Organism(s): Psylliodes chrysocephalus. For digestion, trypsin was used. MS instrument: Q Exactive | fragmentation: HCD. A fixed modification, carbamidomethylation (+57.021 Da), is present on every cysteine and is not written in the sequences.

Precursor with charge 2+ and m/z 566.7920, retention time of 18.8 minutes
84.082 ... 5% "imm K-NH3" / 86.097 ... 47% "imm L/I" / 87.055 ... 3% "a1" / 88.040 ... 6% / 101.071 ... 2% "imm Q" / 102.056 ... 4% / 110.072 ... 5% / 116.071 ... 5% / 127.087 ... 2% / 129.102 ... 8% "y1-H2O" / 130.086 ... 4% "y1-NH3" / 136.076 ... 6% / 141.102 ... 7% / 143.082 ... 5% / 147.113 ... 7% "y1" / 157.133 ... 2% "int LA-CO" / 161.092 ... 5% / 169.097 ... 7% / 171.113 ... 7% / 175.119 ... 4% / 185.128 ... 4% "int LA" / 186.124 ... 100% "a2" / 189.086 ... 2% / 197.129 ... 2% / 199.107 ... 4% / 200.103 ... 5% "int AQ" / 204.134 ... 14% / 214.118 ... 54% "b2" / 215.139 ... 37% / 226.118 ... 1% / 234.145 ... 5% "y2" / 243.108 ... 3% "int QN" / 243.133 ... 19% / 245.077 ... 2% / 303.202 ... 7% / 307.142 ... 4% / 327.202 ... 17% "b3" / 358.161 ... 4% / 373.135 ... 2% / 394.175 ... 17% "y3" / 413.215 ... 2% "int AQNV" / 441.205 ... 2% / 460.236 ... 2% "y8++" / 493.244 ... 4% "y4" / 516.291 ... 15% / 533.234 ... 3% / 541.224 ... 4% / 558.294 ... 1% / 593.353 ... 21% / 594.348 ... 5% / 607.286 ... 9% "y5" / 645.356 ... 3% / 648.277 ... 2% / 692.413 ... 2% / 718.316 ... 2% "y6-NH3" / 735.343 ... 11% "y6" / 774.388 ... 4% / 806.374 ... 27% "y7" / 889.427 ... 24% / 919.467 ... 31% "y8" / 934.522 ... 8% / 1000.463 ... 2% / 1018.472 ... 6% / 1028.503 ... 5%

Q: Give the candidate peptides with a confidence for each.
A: NVLAQNVCSK
Conf.: very high, 99%
Alternative assignments: -
Looks chimeric with: TPGANVPHALR [z=2] - 175.119 = y1; 199.107 = b2; 441.205 = b5; 593.353 = y5; 774.388 = b8; 934.522 = y9